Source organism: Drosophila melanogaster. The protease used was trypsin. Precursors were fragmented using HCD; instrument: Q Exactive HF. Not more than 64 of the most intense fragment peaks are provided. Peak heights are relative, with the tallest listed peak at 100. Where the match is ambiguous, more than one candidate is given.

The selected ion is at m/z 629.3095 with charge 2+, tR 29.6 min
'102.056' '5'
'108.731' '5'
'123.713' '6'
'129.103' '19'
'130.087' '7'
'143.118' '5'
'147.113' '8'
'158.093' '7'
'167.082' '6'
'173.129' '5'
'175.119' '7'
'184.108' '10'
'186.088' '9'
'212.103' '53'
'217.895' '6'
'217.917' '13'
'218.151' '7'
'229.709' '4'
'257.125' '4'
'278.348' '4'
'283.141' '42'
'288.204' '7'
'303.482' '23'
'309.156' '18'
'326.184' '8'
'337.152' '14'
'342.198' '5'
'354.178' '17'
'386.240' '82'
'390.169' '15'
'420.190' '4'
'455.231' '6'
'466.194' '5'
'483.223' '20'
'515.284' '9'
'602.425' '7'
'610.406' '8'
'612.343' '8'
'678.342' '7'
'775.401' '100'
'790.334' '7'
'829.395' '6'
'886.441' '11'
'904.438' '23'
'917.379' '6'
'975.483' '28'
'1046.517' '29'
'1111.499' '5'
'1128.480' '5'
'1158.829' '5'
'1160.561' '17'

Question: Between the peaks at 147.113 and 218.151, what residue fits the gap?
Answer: A difference of 71.038 is observed; it matches alanine (A), residue mass 71.037.

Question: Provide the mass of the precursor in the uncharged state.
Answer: Neutral mass = 2 × (m/z − 1.00728) = 1256.604 Da.

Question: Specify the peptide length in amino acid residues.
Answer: 12 residues long.

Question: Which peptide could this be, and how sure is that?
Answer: PNAAEPYEPAAK (99%)

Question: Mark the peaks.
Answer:
102.056	imm. E
129.103	y1-H2O
130.087	y1-NH3
147.113	y1
158.093	int. NA-CO
184.108	a2
186.088	int. NA
212.103	b2
218.151	y2
257.125	int. NAA
283.141	b3
326.184	a4
337.152	b4-NH3
354.178	b4
386.240	y4
390.169	int. EPY
466.194	b5-NH3
483.223	b5
515.284	y5
678.342	y6
775.401	y7
886.441	y8-H2O
904.438	y8
975.483	y9
1046.517	y10
1111.499	b11
1160.561	y11

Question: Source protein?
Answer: Asparagine--tRNA ligase, cytoplasmic (AsnRS, Q9V434), residues 59 to 70.